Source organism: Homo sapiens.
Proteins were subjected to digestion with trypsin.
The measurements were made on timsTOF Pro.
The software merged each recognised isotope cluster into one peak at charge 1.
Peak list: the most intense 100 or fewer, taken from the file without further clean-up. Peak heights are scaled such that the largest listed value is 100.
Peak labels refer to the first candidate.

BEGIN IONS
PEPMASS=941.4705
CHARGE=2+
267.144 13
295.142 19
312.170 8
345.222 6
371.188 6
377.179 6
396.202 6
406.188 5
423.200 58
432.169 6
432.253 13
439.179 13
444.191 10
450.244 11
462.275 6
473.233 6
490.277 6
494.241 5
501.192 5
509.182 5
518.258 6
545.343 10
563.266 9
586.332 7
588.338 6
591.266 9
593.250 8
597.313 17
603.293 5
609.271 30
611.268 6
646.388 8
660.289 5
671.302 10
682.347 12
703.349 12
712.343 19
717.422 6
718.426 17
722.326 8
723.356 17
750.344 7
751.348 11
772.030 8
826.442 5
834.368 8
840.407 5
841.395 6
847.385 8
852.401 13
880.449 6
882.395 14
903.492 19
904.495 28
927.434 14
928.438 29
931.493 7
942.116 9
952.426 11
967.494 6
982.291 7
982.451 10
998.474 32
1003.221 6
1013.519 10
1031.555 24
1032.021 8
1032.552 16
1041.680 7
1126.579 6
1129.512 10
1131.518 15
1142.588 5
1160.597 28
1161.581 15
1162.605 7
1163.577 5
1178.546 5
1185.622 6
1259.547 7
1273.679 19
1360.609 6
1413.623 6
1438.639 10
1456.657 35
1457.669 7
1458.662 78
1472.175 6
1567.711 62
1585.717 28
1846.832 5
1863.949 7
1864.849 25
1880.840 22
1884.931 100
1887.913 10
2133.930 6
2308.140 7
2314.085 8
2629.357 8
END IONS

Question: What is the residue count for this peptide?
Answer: 17 residues in total.

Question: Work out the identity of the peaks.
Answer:
- 345.22: y3
- 432.25: y4
- 545.34: y5
- 646.39: y6
- 717.42: y7
- 903.49: y9
- 1031.56: y10
- 1160.60: y11
- 1273.68: y12
- 609.27: b5
- 1142.59: y11-H2O
- 444.19: b4-H2O
- 591.27: b5-H2O
- 834.37: b7-NH3
- 1032.55: y10+i

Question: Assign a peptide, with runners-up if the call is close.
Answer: TMTQFLEQGEATLSVAR 0.99

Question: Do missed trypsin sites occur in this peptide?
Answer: Missed cleavages: none.

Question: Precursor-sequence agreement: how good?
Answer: From the calculated m/z, 941.4724, an error of -2.0 ppm follows.